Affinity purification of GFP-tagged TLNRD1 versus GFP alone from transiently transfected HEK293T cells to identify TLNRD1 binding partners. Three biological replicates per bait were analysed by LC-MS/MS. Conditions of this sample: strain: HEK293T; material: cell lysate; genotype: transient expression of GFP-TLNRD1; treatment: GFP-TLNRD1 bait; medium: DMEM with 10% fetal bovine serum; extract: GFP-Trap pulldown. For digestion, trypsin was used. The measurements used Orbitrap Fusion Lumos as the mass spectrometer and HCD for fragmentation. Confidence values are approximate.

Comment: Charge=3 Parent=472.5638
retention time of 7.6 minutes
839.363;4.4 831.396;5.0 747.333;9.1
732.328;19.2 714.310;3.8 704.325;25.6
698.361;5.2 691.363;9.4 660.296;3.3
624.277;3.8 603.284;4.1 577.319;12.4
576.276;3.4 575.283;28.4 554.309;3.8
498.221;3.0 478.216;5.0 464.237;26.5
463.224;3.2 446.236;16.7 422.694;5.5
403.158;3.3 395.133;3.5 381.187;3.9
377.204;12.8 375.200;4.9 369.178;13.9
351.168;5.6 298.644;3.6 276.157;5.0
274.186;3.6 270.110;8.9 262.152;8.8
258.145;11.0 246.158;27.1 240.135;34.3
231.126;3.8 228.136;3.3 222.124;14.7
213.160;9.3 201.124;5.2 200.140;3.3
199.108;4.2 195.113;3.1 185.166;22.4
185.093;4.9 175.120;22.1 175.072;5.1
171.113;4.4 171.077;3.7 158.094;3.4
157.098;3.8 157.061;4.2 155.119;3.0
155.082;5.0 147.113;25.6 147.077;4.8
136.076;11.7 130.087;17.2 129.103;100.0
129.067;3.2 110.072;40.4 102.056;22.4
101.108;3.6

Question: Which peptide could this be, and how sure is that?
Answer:
  KHDNETNLSTEK (confidence 99%)

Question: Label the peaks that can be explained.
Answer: 101.108 is a1 | 102.056 is imm. E | 110.072 is imm. H | 129.103 is y1-H2O | 130.087 is y1-NH3 | 147.113 is y1 | 258.145 is y2-H2O | 276.157 is y2 | 377.204 is y3 | 381.187 is b3 | 464.237 is y4 | 577.319 is y5 | 624.277 is b5 | 691.363 is y6 | 839.363 is b7

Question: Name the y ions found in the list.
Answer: y1, y2, y3, y4, y5 and y6.